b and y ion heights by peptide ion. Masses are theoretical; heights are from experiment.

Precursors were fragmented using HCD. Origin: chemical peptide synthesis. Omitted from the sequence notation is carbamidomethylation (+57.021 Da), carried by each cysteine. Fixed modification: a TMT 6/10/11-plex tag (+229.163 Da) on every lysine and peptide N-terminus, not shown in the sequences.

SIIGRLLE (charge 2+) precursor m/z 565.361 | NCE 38
mz 148.060 intensity 15 <y1>; mz 261.145 intensity 32 <y2>; mz 317.202 intensity 29 <b1>; mz 378.750 intensity 100 <b5^2+>; mz 430.286 intensity 44 <b2>; mz 435.292 intensity 31 <b6^2+>; mz 491.834 intensity 52 <b7^2+>; mz 543.370 intensity 57 <b3>
mz 587.351 intensity 15 <y5>; mz 600.392 intensity 18 <b4>; mz 700.435 intensity 25 <y6>; mz 813.519 intensity 23 <y7>

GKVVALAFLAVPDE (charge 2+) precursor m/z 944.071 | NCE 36
mz 148.060 intensity 1 <y1>; mz 263.087 intensity 5 <y2>; mz 360.140 intensity 25 <y3>; mz 459.209 intensity 3 <y4>; mz 549.376 intensity 73 <b7^2+>; mz 622.910 intensity 100 <b8^2+>; mz 644.450 intensity 1 <b2>; mz 679.452 intensity 67 <b9^2+>
mz 714.971 intensity 37 <b10^2+>; mz 743.518 intensity 2 <b3>; mz 764.505 intensity 1 <b11^2+>; mz 842.586 intensity 3 <b4>; mz 913.624 intensity 5 <b5>; mz 1026.708 intensity 5 <b6>; mz 1097.745 intensity 6 <b7>; mz 1244.813 intensity 6 <b8>
mz 1357.897 intensity 4 <b9>; mz 1428.934 intensity 5 <b10>; mz 1528.003 intensity 1 <b11>

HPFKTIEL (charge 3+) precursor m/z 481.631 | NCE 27
mz 132.102 intensity 19 <y1>; mz 184.118 intensity 6 <b1^2+>; mz 232.645 intensity 2 <b2^2+>; mz 261.145 intensity 13 <y2>; mz 306.179 intensity 8 <b3^2+>; mz 367.229 intensity 100 <b1>; mz 374.229 intensity 4 <y3>; mz 464.282 intensity 4 <b2>
mz 475.276 intensity 6 <y4>; mz 484.808 intensity 74 <b4^2+>; mz 535.332 intensity 64 <b5^2+>; mz 538.831 intensity 55 <y7^2+>; mz 591.874 intensity 96 <b6^2+>; mz 656.395 intensity 68 <b7^2+>; mz 832.534 intensity 9 <y5>; mz 979.603 intensity 4 <y6>

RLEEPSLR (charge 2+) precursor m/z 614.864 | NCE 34
mz 175.119 intensity 61 <y1>; mz 379.224 intensity 3 <b4^2+>; mz 386.271 intensity 14 <b1>; mz 422.232 intensity 2 <y7^2+>; mz 471.266 intensity 3 <b6^2+>; mz 472.288 intensity 100 <y4>; mz 601.330 intensity 22 <y5>; mz 628.398 intensity 24 <b3>
mz 730.373 intensity 4 <y6>; mz 757.441 intensity 59 <b4>; mz 843.457 intensity 24 <y7>; mz 941.525 intensity 4 <b6>; mz 1054.609 intensity 27 <b7>

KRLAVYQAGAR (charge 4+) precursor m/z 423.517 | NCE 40
mz 175.119 intensity 100 <y1>; mz 246.156 intensity 7 <y2>; mz 248.515 intensity 18 <b2^3+>; mz 286.209 intensity 5 <b3^3+>; mz 294.218 intensity 7 <b1^2+>; mz 303.178 intensity 46 <y3>; mz 309.888 intensity 22 <b4^3+>; mz 342.911 intensity 7 <b5^3+>
mz 372.268 intensity 12 <b2^2+>; mz 374.215 intensity 61 <y4>; mz 397.266 intensity 12 <b6^3+>; mz 428.810 intensity 9 <b3^2+>; mz 439.952 intensity 12 <b7^3+>; mz 464.329 intensity 34 <b4^2+>; mz 502.273 intensity 24 <y5>; mz 513.863 intensity 26 <b5^2+>
mz 595.395 intensity 22 <b6^2+>; mz 659.424 intensity 8 <b7^2+>; mz 665.337 intensity 15 <y6>

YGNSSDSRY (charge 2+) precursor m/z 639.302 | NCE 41
mz 182.081 intensity 6 <y1>; mz 338.182 intensity 4 <y2>; mz 393.234 intensity 16 <b1>; mz 425.214 intensity 100 <y3>; mz 450.255 intensity 11 <b2>; mz 540.241 intensity 2 <y4>; mz 548.765 intensity 6 <b8^2+>; mz 564.298 intensity 21 <b3>
mz 627.273 intensity 2 <y5>; mz 651.330 intensity 15 <b4>; mz 714.305 intensity 3 <y6>; mz 738.362 intensity 12 <b5>; mz 828.348 intensity 2 <y7>; mz 853.389 intensity 80 <b6>; mz 885.370 intensity 19 <y8>; mz 940.421 intensity 11 <b7>